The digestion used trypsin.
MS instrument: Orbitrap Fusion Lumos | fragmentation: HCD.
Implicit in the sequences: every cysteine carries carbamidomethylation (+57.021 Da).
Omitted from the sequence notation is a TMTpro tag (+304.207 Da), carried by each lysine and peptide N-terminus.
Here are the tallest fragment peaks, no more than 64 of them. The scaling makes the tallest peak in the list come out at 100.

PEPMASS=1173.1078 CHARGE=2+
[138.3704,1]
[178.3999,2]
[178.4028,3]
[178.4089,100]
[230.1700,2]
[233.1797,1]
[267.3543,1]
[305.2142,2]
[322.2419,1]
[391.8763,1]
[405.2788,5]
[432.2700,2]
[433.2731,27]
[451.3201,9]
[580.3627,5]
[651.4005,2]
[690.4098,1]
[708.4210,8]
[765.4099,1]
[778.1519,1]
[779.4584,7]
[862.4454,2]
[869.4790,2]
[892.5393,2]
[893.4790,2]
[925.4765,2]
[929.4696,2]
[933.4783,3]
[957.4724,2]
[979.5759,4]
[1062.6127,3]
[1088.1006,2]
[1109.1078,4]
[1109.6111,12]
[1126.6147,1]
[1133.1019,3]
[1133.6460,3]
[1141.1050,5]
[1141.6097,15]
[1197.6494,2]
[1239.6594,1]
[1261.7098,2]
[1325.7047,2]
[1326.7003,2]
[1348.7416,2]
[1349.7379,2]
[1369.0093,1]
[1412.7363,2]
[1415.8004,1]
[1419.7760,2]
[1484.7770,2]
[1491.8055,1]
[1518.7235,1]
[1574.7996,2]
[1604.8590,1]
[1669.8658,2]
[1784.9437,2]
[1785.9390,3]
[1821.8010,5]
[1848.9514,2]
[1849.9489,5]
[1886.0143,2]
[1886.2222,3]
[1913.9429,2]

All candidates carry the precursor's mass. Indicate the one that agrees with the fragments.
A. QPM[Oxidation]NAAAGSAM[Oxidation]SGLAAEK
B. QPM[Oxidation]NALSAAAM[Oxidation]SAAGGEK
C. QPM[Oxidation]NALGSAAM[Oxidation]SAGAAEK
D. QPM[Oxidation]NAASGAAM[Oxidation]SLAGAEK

The answer is QPM[Oxidation]NAASGAAM[Oxidation]SLAGAEK, option D.

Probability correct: 0.99
Peak labels:
305.2142 tag ion
405.2788 a1
433.2731 b1
451.3201 y1
580.3627 y2
651.4005 y3
690.4098 y4-18
708.4210 y4
779.4584 y5
862.4454 b5
869.4790 b6-64
892.5393 y6
933.4783 b6
979.5759 y7
1062.6127 y8-64
1126.6147 y8
1133.6460 y9-64
1141.1050 precursor-64(2+)
1197.6494 y9
1261.7098 y11-64
1325.7047 y11
1326.7003 y11+i
1348.7416 y12-64
1349.7379 y12-64+i
1412.7363 y12
1419.7760 y13-64
1604.8590 y15-64
1848.9514 y17-64